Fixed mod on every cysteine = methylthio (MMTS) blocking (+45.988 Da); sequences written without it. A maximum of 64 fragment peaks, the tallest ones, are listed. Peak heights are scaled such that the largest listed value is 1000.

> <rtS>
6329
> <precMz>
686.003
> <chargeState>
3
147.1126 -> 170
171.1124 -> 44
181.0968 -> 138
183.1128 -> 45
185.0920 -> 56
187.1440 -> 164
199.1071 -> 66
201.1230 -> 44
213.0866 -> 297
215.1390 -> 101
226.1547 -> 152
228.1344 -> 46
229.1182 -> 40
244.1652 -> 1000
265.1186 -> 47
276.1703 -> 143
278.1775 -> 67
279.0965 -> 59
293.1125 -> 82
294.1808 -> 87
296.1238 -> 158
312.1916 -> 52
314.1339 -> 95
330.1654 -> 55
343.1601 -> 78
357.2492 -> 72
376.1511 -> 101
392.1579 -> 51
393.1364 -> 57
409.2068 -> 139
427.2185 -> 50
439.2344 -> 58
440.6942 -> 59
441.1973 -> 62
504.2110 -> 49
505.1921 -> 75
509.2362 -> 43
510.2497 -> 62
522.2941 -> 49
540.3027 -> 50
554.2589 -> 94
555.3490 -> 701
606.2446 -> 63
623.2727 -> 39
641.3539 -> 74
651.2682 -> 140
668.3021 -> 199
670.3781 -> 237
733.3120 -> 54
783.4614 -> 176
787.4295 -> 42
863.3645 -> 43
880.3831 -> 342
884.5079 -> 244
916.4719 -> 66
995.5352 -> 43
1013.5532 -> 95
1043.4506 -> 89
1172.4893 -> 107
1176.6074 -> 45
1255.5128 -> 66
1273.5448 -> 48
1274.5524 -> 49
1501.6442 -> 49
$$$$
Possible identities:
- FKYDNPDYETLDPTIPK - 99%
Molecular formula: C95H138N20O31; Bonds covered: 13 of 16; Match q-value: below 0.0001; Protein match: Probable transporter AQR1 (AQR1, P53943); Protein positions: 310-326; Species: Saccharomyces cerevisiae; Measured neutral mass: 2054.987 Da
Peak annotations:
147.1126  y_1
171.1124  int(PT-CO)
181.0968  int(PT-H2O)
185.0920  int(PD-CO)
187.1440  int(TL-CO)
199.1071  int(PT)
201.1230  int(LD-CO)
213.0866  int(PD)
215.1390  int(TL)
226.1547  y_2-H2O
229.1182  int(LD)
244.1652  y_2
265.1186  int(YE-CO)
276.1703  b_2
278.1775  y_5^2+
279.0965  int(YD)
293.1125  int(YE)
294.1808  int(PTI-H2O)
296.1238  int(DPT-H2O)
312.1916  int(PTI)
314.1339  int(DPT)
330.1654  int(TLD)
357.2492  y_3
376.1511  int(PDY)
427.2185  int(TLDP)
439.2344  b_3
440.6942  b_7^2+
441.1973  b_7^2+ isotope
505.1921  int(PDYE)
554.2589  b_4
555.3490  y_5
668.3021  b_5
670.3781  y_6
783.4614  y_7
863.3645  b_7-NH3
880.3831  b_7
884.5079  y_8
995.5352  y_9-H2O
1013.5532  y_9
1043.4506  b_8
1172.4893  b_9
1176.6074  y_10
1273.5448  b_10
1274.5524  b_10 isotope
1501.6442  b_12

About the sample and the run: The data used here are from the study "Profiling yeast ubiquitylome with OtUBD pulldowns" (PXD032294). The sample comes from Saccharomyces cerevisiae. Experimental condition: material: whole cell lysate, affinity pulldown eluate; medium: YPD; time: mid-exponential phase. The peptides come from proteins digested with trypsin. The mass spectrometer was Q Exactive.